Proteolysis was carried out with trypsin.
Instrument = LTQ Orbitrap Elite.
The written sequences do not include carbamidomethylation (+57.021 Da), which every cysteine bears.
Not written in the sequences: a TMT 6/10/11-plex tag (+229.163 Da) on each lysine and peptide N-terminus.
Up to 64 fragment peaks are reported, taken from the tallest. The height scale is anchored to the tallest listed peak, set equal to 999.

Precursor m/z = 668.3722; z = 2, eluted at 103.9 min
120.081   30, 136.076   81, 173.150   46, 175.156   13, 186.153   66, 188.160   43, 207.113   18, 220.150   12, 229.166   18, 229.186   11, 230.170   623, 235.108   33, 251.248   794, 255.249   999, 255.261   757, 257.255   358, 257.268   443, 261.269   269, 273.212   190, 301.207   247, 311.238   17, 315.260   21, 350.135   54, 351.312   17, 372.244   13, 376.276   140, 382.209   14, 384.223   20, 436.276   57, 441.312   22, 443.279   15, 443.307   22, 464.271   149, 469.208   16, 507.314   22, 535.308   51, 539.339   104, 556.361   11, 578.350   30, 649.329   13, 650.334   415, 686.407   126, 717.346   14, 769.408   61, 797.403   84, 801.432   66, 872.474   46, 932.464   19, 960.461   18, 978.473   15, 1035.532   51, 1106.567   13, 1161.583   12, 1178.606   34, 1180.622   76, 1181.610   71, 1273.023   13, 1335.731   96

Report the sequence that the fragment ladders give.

The 2+ precursor ion, m/z 668.3722, has neutral mass 1334.730 Da.

y ladder as read from the C-terminus, with water plus a proton (19.018) as the base:
y1 376.276: +357.258 = K(+229.16)
y2 539.339: +163.063 = Y
y3 686.407: +147.068 = F
y4 801.432: +115.025 = D
y5 872.474: +71.042 = A
y6 1035.532: +163.058 = Y
Spacing between the final y ion and MH+: 300.21 = A with the terminal +229.16

b series, reading in from the N-terminus, initial value a proton (1.007):
b1 301.207: +300.200 = A with the terminal +229.16
b2 464.271: +163.064 = Y
b3 535.308: +71.037 = A
b4 650.334: +115.026 = D
b5 797.403: +147.069 = F
b6 960.461: +163.058 = Y
Beyond the last b ion, up to the whole peptide (MH+, less water): 357.27 = K(+229.16)

The peptide comes out as AYADFYK, calculated mass 1334.728 Da.

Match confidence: 99%
Ions assigned:
y1+: 376.276
y2+: 539.339
y3+: 686.407
y4+: 801.432
y5+: 872.474
y6+: 1035.532
b1+: 301.207
b2+: 464.271
b3+: 535.308
b4+: 650.334
b5+: 797.403
b6+: 960.461
a1+: 273.212
a2+: 436.276
a3+: 507.314
a5+: 769.408
parent+: 1335.731
int YAD: 350.135
imm. F: 120.081
imm. Y: 136.076
whole tag: 230.170